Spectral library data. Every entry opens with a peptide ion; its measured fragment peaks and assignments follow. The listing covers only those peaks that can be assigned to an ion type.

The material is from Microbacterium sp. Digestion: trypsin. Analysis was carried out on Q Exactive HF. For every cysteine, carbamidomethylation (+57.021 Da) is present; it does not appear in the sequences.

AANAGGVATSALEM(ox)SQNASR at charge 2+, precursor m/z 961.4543
(216.098, 58)(internal SQ)  (257.124, 44)(b3)  (447.232, 13)(y4)  (524.245, 39)(b7-NH3)
(541.276, 15)(b7)  (662.320, 14)(y6)  (809.364, 15)(y7)  (938.402, 17)(y8)
(1051.491, 22)(y9)  (1122.517, 16)(y10)  (1145.563, 17)(y11-CH4SO)  (1209.554, 52)(y11)
(1246.610, 19)(y12-CH4SO)  (1310.597, 66)(y12)  (1317.641, 54)(y13-CH4SO)  (1381.635, 100)(y13)
(1594.723, 19)(y16)
Est. probability: 99%

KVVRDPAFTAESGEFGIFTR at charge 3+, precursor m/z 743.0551
(158.092, 4)(y1-NH3)  (169.096, 11)(internal PA)  (173.092, 16)(internal TA)  (175.119, 25)(y1)
(187.071, 5)(internal GE)  (201.087, 13)(internal AE)  (211.143, 17)(b2-NH3)  (221.128, 4)(internal FT-CO)
(249.123, 7)(internal FT)  (274.102, 7)(internal ESG)  (276.166, 5)(y2)  (423.234, 29)(y3)
(507.794, 4)(b9^2+)  (536.318, 7)(y4)  (593.341, 55)(y5)  (598.366, 25)(b5)
(740.409, 64)(y6)  (766.455, 26)(b7)  (869.448, 19)(y7)  (913.529, 24)(b8)
(926.472, 71)(y8)  (995.487, 5)(y9-H2O)  (996.556, 7)(b9-H2O)  (1013.505, 100)(y9)
(1085.599, 15)(b10)  (1124.544, 16)(y10-H2O)  (1142.549, 55)(y10)  (1314.625, 19)(y12)
Est. probability: 99%